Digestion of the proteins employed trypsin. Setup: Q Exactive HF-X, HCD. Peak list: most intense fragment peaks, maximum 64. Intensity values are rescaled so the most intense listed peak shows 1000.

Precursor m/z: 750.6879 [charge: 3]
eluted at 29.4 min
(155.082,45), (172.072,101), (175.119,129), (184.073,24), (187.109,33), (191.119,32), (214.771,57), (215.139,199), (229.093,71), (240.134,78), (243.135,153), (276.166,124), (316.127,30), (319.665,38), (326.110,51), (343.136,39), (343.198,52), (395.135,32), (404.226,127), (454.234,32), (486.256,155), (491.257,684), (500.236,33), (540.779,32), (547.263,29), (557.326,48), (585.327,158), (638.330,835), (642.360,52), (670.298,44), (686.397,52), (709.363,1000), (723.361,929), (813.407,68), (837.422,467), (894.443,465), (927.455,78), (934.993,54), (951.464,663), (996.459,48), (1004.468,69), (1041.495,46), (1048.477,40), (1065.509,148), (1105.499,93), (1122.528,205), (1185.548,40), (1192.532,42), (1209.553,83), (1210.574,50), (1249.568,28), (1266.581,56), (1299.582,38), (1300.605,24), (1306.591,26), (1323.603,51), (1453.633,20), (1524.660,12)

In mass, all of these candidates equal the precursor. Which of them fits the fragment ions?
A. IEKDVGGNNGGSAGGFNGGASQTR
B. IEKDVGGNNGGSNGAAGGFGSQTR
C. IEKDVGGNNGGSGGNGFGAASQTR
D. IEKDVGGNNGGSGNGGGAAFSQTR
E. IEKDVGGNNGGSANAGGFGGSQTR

Pick D, IEKDVGGNNGGSGNGGGAAFSQTR. Number of matched b and y ions: 15 for A, 17 for B, 19 for C, 24 for D and 15 for E.

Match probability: 0.99
Assigned peaks: internal-GN 172.072; y1 175.119; a2 215.139; internal-NN 229.093; b2 243.135; y2 276.166; internal-NGGS 316.127; y5²⁺ 319.665; internal-GGNN 343.136; internal-KDV 343.198; y3 404.226; b4 486.256; y4 491.257; a5 557.326; b5 585.327; y5 638.330; b15-NH3²⁺ 670.298; y6 709.363; b8 813.407; y8 837.422; y9 894.443; b9 927.455; y10 951.464; y22²⁺ 1004.468; b11 1041.495; y11-NH3 1048.477; y11 1065.509; y12-NH3 1105.499; y12 1122.528; b13 1185.548; y13-NH3 1192.532; y13 1209.553; y14 1266.581; b14 1299.582; y15 1323.603; b17-NH3 1453.633; b18-NH3 1524.660